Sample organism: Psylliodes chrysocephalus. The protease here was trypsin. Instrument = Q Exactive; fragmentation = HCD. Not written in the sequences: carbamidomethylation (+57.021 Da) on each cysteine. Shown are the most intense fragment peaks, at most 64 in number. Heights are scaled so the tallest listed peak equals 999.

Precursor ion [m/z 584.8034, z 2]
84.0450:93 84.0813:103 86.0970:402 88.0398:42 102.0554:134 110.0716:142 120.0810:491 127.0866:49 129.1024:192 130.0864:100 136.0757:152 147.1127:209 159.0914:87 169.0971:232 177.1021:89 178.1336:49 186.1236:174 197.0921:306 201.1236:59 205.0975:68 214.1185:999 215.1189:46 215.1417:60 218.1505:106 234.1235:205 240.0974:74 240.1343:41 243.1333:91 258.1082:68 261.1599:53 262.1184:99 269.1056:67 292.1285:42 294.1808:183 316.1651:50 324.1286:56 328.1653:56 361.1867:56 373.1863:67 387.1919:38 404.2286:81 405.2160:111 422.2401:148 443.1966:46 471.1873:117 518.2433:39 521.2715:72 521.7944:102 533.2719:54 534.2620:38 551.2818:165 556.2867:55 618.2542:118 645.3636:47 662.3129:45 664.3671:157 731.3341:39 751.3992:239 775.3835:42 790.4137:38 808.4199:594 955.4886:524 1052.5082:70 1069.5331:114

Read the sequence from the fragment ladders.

The precursor ion (m/z 584.8034, charge 2+) has a neutral mass of 1167.592 Da.

y series | from C-terminus | start H2O + H+ (19.018):
y1 147.1127: +128.0949 = K
y2 294.1808: +147.0681 = F
y3 422.2401: +128.0593 = Q
y4 551.2818: +129.0417 = E
y5 664.3671: +113.0853 = L/I
y6 751.3992: +87.0321 = S
y7 808.4199: +57.0207 = G
y8 955.4886: +147.0687 = F
y9 1069.5331: +114.0445 = N
From the final y ion to the whole peptide (MH+): 99.07 = V

b series from the N-terminal end, starting value H+ (1.007):
b2 214.1185: +213.1112 = possibly G + R, or N + V
b3 361.1867: +147.0682 = F

The matched peptide is VNFGSLEQFK, calculated mass 1167.592 Da. The masses do not tell L from I, so that choice is not read from the ladders.

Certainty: very high
Labelled peaks: immonium E-H2O (84.0450), immonium K-NH3 (84.0813), immonium L/I (86.0970), immonium E (102.0554), immonium F (120.0810), y1-H2O (129.1024), y1-NH3 (130.0864), y1 (147.1127), int(FG-CO) (177.1021), a2 (186.1236), b2-NH3 (197.0921), int(SL) (201.1236), int(FG) (205.0975), b2 (214.1185), int(NF-CO) (234.1235), int(EQ-H2O) (240.0974), int(LE) (243.1333), int(EQ) (258.1082), int(NF) (262.1184), int(FGS) (292.1285), y2 (294.1808), b3 (361.1867), y3-H2O (404.2286), y3-NH3 (405.2160), y3 (422.2401), y4-H2O (533.2719), y4 (551.2818), y5 (664.3671), y6 (751.3992), y7-H2O (790.4137), y7 (808.4199), y8 (955.4886), y9-NH3 (1052.5082), y9 (1069.5331)